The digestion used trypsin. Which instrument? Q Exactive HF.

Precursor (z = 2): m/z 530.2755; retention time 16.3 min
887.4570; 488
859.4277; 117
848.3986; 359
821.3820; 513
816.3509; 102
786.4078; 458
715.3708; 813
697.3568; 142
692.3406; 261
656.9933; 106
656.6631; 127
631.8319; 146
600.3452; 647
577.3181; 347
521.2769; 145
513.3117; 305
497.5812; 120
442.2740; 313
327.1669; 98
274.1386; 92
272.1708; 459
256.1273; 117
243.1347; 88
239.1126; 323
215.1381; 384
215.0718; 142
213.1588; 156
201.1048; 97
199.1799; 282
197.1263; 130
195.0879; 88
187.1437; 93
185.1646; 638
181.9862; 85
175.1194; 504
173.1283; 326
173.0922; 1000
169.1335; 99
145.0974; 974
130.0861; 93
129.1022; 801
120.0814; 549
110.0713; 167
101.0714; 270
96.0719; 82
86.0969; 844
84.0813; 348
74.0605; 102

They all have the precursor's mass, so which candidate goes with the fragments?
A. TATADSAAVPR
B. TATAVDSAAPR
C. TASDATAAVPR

Option A. The b and y ion matches total 10 for A, 7 for B and 6 for C.

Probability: 0.99
What each peak is: a1 (74.06), a2 (145.10), internal VP-CO (169.13), b2 (173.09), y1 (175.12), internal VP (197.13), b3-H2O (256.13), y2 (272.17), b3 (274.14), b4-H2O (327.17), y4 (442.27), y5 (513.31), y6 (600.35), y7-H2O (697.36), y7 (715.37), y8 (786.41), y9 (887.46)